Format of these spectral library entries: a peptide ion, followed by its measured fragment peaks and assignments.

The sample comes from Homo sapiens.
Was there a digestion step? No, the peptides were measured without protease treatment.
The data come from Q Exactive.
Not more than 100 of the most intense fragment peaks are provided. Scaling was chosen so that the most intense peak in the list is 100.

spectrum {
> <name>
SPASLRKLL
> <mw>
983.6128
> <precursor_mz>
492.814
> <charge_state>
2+
Product m/z	rel. int.	label
120.080	1.8
129.102	7.2
132.102	9.8	y1
141.102	3.4	int. PA-CO
155.081	1.3
157.097	20.2	a2
166.053	2.6
169.097	2.8	int. PA
169.134	1.2
185.092	17.1	b2
185.165	1.7
211.144	1.3
215.138	1.0
219.134	1.5
226.156	1.1
229.154	1.4
231.168	1.0
238.119	4.8	b3-H2O
245.186	3.3	y2
256.129	7.6	b3
325.153	1.4	b4-H2O
327.209	2.2
335.223	1.1
343.163	2.0	b4
355.212	1.4
370.724	3.3	b7 2+
373.282	1.8	y3
392.756	2.7
413.771	1.2
418.760	1.1
424.266	1.0
426.783	1.6
429.260	1.3
435.730	4.3
435.783	1.6
437.257	4.6
442.723	2.7
448.809	1.6
464.603	1.5
470.615	1.0
470.950	1.7
477.810	1.9
484.790	3.1
489.704	1.1
511.372	1.2	y4-H2O
529.380	4.0	y4
541.807	2.0
556.354	1.6
571.284	1.1
598.407	1.8
603.339	1.1
608.286	1.1
612.349	1.2	b6
621.316	1.2
642.467	9.2	y5
649.363	1.2
669.443	2.2
700.491	1.8
711.494	1.4	y6-H2O
712.486	1.7
715.374	1.0
717.401	1.2
726.386	1.2
729.497	38.7	y6
737.430	3.8
740.443	9.5	b7
748.488	2.6
749.438	1.8
753.440	1.2
761.415	1.9
766.495	8.6
782.524	2.5	y7-H2O
786.393	1.0
799.560	1.9
800.534	59.4	y7
825.537	10.8
827.411	1.3
835.516	8.9	b8-H2O
849.449	1.3
853.526	30.4	b8
857.458	1.1
858.466	3.5
871.537	11.6
879.580	6.6	y8-H2O
897.587	65.4	y8
938.616	3.6
966.610	16.4
984.629	100.0
1104.545	2.0
1195.543	3.6
1212.578	3.5
1230.588	6.7
1315.667	3.9
1347.677	2.5
}
Match probability: 99%

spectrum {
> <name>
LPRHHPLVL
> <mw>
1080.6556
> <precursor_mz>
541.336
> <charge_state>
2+
Product m/z	rel. int.	label
132.102	1.1	y1
183.149	10.5	a2
211.144	17.7	b2
213.160	1.1	y2-H2O
231.170	5.3	y2
235.118	2.3	int. HP
310.212	8.0	int. PLV
330.192	1.1
367.244	2.7	b3
441.307	11.7	y4
504.303	10.2	b4
519.793	1.4
528.277	1.6	int. PRHH
532.333	1.6	p-H2O 2+
560.358	2.2
597.375	2.5
613.367	13.4	a5
624.339	1.9	b5-NH3
641.362	100.0	b5
708.890	1.0
710.421	4.6	a6
738.420	35.2	b6
766.369	1.1
823.502	61.2	a7
834.478	2.1	b7-NH3
837.483	3.2
851.497	77.8	b7
922.575	19.2	a8
950.566	36.7	b8
968.570	12.2	y8
1081.666	46.5	p
1213.703	2.1
}
Match probability: 98%

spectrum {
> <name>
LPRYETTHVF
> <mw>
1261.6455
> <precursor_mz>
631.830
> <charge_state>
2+
Product m/z	rel. int.	label
166.086	1.5	y1
178.134	1.0
209.140	1.5	int. HV-CO
237.134	2.7	int. HV
265.154	5.5	y2
402.213	3.3	y3
422.221	1.1	b7-H2O 2+
492.726	1.4
527.276	1.0
576.314	5.0
624.352	1.7
659.352	2.3	b5
740.428	2.1
760.396	4.3	b6
765.386	1.3
776.380	1.3
799.419	1.1
817.419	11.5
833.450	4.9	a7
843.436	19.7	b7-H2O
861.446	52.6	b7
885.416	2.8
908.469	1.5
926.485	7.6
936.495	3.6
952.498	9.5
954.479	20.3
962.484	1.3
966.419	2.1
970.513	66.8	a8
980.488	31.1	b8-H2O
998.506	100.0	b8
1069.574	11.9	a9
1079.561	1.8	b9-H2O
1097.573	27.9	b9
1115.586	7.6
1244.632	2.9
1262.652	49.3	p
}
Match probability: 99%

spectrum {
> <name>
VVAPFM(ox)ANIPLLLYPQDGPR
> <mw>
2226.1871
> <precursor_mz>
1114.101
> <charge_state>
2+
Product m/z	rel. int.	label
136.076	2.2	Y immonium
138.056	1.4
199.144	1.3	b2
240.134	1.1
245.129	1.3	int. PF
329.193	9.6	y3
392.163	3.9	int. PFM(ox)
408.140	2.7
463.200	2.8	int. APFM(ox)
489.896	1.3
507.207	1.7
560.210	1.4
577.244	5.5	int. PFM(ox)AN
592.297	1.2
626.326	3.7
645.303	1.5
648.283	1.4
656.286	1.9
662.325	2.0
669.328	15.5	y6
673.306	2.8
690.328	10.3	int. PFM(ox)ANI
732.380	2.4	b7
761.367	6.0
832.396	11.4	y7
846.413	2.5	b8
852.383	2.1
860.455	1.3
883.825	1.6
926.204	1.6
945.480	4.4	y8
948.505	2.2
959.495	5.2	b9
1000.632	1.6
1015.044	2.1	y18 2+
1015.533	1.6
1031.281	2.4
1058.551	2.5	y9
1268.702	100.0	y11
1269.427	1.7
1282.727	2.0	b12
1300.547	1.9
1381.781	3.2	y12
1495.819	10.3	y13
1497.845	3.2
1505.172	2.2
1525.448	2.0
1545.440	2.1
1566.846	5.6	y14
}
Match probability: 99%

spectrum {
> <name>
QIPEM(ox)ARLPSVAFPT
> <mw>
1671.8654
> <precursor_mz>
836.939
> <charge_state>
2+
Product m/z	rel. int.	label
120.080	12.0	F immonium
129.066	2.6
169.134	2.3
196.144	6.8
197.129	10.1
199.107	4.4	y2-H2O
214.155	40.9	a2
217.118	100.0	y2
224.139	7.5	b2-H2O
225.123	1.2	b2-NH3
227.103	1.3	int. PE
242.150	12.9	b2
245.129	2.7	int. FP
313.089	1.3
346.176	2.0	y3-H2O
364.186	13.6	y3
374.139	1.1	int. PEM(ox)
384.126	1.0
413.272	1.2
449.725	3.4
469.743	1.0	b8-NH3 2+
497.209	1.2
502.270	1.6
510.328	1.5
520.790	1.2
582.321	1.9
597.352	1.3
599.303	1.9
601.272	1.1	int. PEM(ox)AR
605.835	1.8
614.847	1.4
619.839	1.1
632.349	1.2
641.853	1.1
646.845	2.0
657.352	1.2
714.361	1.8	int. PEM(ox)ARL
718.377	2.0	y7
792.677	1.5
825.391	1.5	b7-NH3
842.419	2.1	b7
880.434	2.7
938.478	3.0	b8-NH3
955.499	2.2	b8
969.506	8.9
979.507	6.7
987.554	1.8	y9
997.512	20.6
1004.548	2.8
1016.444	1.7
1050.540	4.8
1058.606	1.9	y10
1068.549	71.5
1104.554	1.9
1122.561	2.3	b10-NH3
1123.616	2.8
1124.589	1.5
1151.620	11.8
1187.627	15.1	y11-H2O
1203.605	3.9
1205.639	2.2	y11
1210.670	1.5
1215.619	62.9
1217.640	4.3
1220.645	4.7	b11-H2O
1221.632	2.0	b11-NH3
1228.658	2.3
1238.669	4.6
1239.650	3.0
1245.706	6.0
1264.686	2.0
1281.693	2.8	a12
1291.687	20.4	b12-H2O
1292.659	8.6	b12-NH3
1309.692	32.8	b12
1347.735	3.0
1364.766	14.4
1367.730	52.8	y13-CH4SO
1375.741	6.2
1392.762	33.2	b13-CH4SO
1410.763	3.6
1411.741	7.1
1413.733	1.7	y13-H2O
1428.760	27.9	a13
1431.729	88.4	y13
1438.740	12.8	b13-H2O
1439.731	18.3	b13-NH3
1441.749	2.4
1456.764	60.4	b13
1458.758	6.0
1654.854	11.7
}
Match probability: 99%

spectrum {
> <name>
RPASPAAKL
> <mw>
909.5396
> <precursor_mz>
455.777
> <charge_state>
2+
Product m/z	rel. int.	label
129.102	30.6
132.102	1.1	y1
141.102	2.1
157.108	1.8
169.097	1.2
200.139	4.7
229.155	1.6
243.170	1.2	y2-NH3
254.160	1.1	b2
260.197	5.7	y2
327.210	1.2
398.733	3.8
412.226	3.4	b4
509.279	1.3	b5
513.314	3.0
552.325	4.5	a6
567.318	2.0
580.321	16.8	b6
614.362	2.2
623.361	19.8	a7
634.335	1.3	b7-NH3
651.357	47.5	b7
651.411	2.1
668.381	2.7
725.392	5.9
742.455	1.2
753.440	2.5
765.473	2.7
779.451	6.9	b8
795.464	1.6
797.464	22.2
850.490	1.8
851.493	2.3
874.528	2.7
892.527	14.2
909.539	100.0
}
Match probability: 99%